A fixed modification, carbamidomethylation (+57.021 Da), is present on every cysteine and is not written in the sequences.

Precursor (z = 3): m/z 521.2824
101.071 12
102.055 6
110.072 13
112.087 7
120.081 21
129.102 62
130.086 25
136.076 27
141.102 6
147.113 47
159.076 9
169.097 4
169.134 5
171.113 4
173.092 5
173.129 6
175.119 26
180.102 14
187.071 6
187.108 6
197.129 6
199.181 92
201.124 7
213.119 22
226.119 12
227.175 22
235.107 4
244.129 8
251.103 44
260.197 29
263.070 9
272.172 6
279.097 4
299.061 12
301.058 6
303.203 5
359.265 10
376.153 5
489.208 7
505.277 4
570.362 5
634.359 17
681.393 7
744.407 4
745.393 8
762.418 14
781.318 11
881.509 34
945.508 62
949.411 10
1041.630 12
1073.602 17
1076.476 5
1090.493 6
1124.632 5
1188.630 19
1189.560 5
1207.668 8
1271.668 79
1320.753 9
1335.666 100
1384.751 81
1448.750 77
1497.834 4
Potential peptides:
- ILM[+15.9949]DKPEM[+15.9949]NVVLK, 99%
Monoisotopic mass: 1560.8255 Da; Precursor error: -0.1 ppm; Intensity explained: 64%; Bonds covered: 8 of 12; Protein match: Puromycin-sensitive aminopeptidase (NPEPPS, P55786); Location: 559-571; Species: Homo sapiens; Residues the ladder does not order: P6-V10
Assignments:
mz,ion
102.055,Imm-E
129.102,y(1)-H2O
130.086,y(1)-NH3
147.113,y(1)
199.181,a(2)
227.175,b(2)
244.129,internal-DK
260.197,y(2)
263.070,internal-M[+15.9949]D
359.265,y(3)
376.153,internal-LM[+15.9949]D
881.509,y(8)-CH4SO
945.508,y(8)
1073.602,y(9)
1124.632,y(10)-CH4SO
1188.630,y(10)
1271.668,y(11)-CH4SO
1335.666,y(11)
1384.751,y(12)-CH4SO
1448.750,y(12)

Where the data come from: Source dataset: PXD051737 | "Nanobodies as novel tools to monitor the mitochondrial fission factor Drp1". Sample origin: Homo sapiens. Conditions of this sample: strain: HEK293; material: cell lysate pull-down (bound fraction); extract: nanotrap immunoprecipitation. Digestion: trypsin. The spectra were recorded on Q Exactive HF. Multiply charged fragments may be listed at their singly charged m/z, since the data were charge-deconvoluted.